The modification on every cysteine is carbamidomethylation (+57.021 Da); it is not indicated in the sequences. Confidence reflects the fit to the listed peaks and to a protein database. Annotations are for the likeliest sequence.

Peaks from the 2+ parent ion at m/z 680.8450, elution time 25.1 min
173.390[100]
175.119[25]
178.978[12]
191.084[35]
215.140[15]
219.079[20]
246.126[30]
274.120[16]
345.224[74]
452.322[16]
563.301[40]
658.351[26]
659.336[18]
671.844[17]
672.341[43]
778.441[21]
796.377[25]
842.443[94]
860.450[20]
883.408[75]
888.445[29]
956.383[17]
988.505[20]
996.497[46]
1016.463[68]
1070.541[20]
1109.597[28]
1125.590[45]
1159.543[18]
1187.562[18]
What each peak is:
y1	175.119
y3	345.224
y6	658.351
b2	274.120
b8	1016.463
y9-NH3	1070.541
a2	246.126
parent-H2O++	671.844
Best hit: CICLRPTDGLR
Probability: 0.90
Modified residues: only the fixed ones
Share of listed intensity explained: 27%
Bond coverage: 4 of 10
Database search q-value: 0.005
Source protein: ATP synthase subunit beta (atpD1, A0A0D8FYN2)
Protein positions: 73-83
Order not fixed by the main ion series: C1-I2, C3-R5, P6-D8, G9-L10

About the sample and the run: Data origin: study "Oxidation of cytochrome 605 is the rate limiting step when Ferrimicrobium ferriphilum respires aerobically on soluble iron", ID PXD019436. The analysed material came from Ferrimicrobium acidiphilum DSM 19497. Sample details: run type: fraction series; strain: DSM 19497; material: cells; fraction: basic reverse phase fraction 09. The digesting enzyme was trypsin. Note that the data were acquired on Orbitrap Fusion with HCD fragmentation.